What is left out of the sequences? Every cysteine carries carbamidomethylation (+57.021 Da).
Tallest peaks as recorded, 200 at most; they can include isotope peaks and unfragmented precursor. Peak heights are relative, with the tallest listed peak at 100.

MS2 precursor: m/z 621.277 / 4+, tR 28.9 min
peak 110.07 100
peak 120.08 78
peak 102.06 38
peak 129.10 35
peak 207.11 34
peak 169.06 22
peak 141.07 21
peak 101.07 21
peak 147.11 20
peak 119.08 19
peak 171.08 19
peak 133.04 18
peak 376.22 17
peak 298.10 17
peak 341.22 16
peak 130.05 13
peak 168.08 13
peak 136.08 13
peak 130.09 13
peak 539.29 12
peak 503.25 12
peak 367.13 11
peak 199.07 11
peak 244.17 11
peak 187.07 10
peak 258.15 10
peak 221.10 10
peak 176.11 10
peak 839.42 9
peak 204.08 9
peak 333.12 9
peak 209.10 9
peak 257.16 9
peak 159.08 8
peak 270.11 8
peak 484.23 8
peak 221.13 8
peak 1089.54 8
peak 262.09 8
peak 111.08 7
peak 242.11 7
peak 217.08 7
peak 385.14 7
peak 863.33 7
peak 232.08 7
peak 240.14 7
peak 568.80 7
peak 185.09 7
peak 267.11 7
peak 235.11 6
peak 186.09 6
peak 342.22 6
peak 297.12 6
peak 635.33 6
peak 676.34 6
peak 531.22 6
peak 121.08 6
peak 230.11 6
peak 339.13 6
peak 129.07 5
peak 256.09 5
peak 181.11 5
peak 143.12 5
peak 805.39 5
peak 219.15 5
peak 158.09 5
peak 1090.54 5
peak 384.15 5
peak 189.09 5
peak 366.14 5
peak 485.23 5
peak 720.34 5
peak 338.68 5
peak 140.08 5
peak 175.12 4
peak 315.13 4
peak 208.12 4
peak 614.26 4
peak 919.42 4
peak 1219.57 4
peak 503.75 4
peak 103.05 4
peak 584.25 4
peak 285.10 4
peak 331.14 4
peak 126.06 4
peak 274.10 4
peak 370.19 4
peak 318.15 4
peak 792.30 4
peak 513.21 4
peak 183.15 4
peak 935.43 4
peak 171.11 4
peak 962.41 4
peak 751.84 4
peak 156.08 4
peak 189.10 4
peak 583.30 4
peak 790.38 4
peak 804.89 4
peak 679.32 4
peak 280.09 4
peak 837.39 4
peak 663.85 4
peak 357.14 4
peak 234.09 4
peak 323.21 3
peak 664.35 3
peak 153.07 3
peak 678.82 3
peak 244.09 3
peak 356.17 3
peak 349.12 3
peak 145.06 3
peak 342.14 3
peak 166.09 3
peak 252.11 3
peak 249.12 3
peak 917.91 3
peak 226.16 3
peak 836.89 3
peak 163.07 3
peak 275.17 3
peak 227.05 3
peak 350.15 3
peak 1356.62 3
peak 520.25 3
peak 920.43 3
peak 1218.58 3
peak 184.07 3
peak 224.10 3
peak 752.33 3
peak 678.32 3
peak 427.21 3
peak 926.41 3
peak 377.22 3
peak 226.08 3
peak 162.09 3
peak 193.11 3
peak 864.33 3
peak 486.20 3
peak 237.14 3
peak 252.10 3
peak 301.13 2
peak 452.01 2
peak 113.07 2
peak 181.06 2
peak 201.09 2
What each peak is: 147.11 [y1 +K] | 275.17 [y2 +Q] | 376.22 [y3 +T] | 539.29 [y4 +Y] | 676.34 [y5 +H] | 338.68 [y5^2+] | 790.38 [y6 +N] | 919.42 [y7 +E] | 1089.54 [y9 +AV] | 1218.58 [y10 +E] | 678.32 [y11^2+ +H] | 751.84 [y12^2+ +M(ox)] | 836.89 [y14^2+ +AV] | 186.09 [b2 +QG] | 315.13 [b3 +E] | 129.10 [y1-H2O] | 130.09 [y1-NH3] | 257.16 [y2-H2O] | 258.15 [y2-NH3] | 804.89 [y14-CH4SO^2+] | 168.08 [b2-H2O] | 169.06 [b2-NH3] | 297.12 [b3-H2O] | 298.10 [b3-NH3] | 384.15 [b4-H2O] | 385.14 [b4-NH3] | 531.22 [b5-H2O] | 792.30 [b7-H2O] | 863.33 [b8-H2O] | 962.41 [b9-H2O] | 101.07 [a1] | 158.09 [a2] | 143.12 [int(AV-CO)] | 159.08 [int(GE-CO)] | 171.11 [int(AV)] | 187.07 [int(GE)] | 189.09 [int(ES-CO)] | 199.07 [int(ES-H2O)] | 201.09 [int(EA)] | 204.08 [int(CA-CO)] | 207.11 [int(SF-CO)] | 217.08 [int(ES)] | 221.13 [int(FT-CO)] | 226.08 [int(EN-H2O)] | 230.11 [int(TQ)] | 232.08 [int(CA)] | 234.09 [int(TC-CO)] | 235.11 [int(SF)] | 244.09 [int(EN)] | 249.12 [int(FT)] | 252.11 [int(NH)] | 256.09 [int(GES-H2O)] | 262.09 [int(TC)] | 267.11 [int(HE)] | 274.10 [int(GES)] | 285.10 [int(M(ox)H)] | 301.13 [int(HY)] | 318.15 [int(AVM(ox))] | 331.14 [int(CAV)] | 333.12 [int(TCA)] | 513.21 [int(VM(ox)HE)] | 102.06 [immonium E] | 110.07 [immonium H] | 120.08 [immonium F] | 133.04 [immonium C(cam)] | 136.08 [immonium Y] | 111.08 [immonium H isotope] | 121.08 [immonium F isotope] | 208.12 [int(SF-CO) isotope] | 377.22 [y3 isotope] | 805.39 [y14-CH4SO^2+ isotope] | 837.39 [y14^2+ isotope] | 864.33 [b8-H2O isotope] | 920.43 [y7 isotope] | 1090.54 [y9 isotope] | 1219.57 [y10 isotope]
Sequences that fit:
- QGESFTCAVM(ox)HEAVENHYTQK (98%)
Mods: oxidation on M10
Calculated mass: 2481.0689 Da
Explained intensity: 66%
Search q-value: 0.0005
Source protein: Immunoglobulin heavy constant mu (IGHM, H9GZQ9)
Precursor neutral mass: 2481.079 Da
Order taken from the database: Q1-G2, S4-C7, A8-V9, A13-V14

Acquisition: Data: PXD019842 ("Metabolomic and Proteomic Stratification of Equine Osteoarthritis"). Sample organism: Equus caballus. The protease used was trypsin. Data acquired on Q Exactive.